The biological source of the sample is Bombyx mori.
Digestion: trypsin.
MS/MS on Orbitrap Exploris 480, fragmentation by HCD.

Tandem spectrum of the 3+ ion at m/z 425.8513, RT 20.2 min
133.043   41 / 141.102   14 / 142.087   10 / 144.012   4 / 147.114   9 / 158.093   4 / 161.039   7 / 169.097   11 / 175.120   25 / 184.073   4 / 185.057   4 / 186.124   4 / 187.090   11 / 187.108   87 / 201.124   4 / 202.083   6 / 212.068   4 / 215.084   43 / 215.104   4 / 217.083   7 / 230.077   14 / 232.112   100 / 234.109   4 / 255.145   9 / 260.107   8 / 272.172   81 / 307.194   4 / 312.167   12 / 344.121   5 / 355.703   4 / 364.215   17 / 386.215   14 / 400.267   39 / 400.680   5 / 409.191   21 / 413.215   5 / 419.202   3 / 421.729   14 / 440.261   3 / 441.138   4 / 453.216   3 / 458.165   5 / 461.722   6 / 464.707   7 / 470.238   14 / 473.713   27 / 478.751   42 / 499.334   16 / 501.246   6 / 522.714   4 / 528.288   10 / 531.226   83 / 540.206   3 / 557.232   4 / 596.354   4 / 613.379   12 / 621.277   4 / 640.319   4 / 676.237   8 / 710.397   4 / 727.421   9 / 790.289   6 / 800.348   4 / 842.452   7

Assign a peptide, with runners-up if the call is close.
DVDEC[Carbamidomethyl]RDNPR (99%)

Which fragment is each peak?
175.12: y1 +R
272.17: y2 +P
386.22: y3 +N
501.25: y4 +D
409.19: y6^2 +C[Carbamidomethyl]R
473.71: y7^2 +E
531.23: y8^2 +D
215.10: b2 +DV
158.09: y1-NH3
255.15: y2-NH3
640.32: y5-NH3
800.35: y6-NH3
400.68: y6-NH3^2
464.71: y7-H2O^2
522.71: y8-NH3^2
187.11: a2
133.04: C(cam) immonium

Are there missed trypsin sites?
Yes, 1: after R6.

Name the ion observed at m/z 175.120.
Assignment for m/z 175.120: y1, i.e. the last residue (R), charge 1+.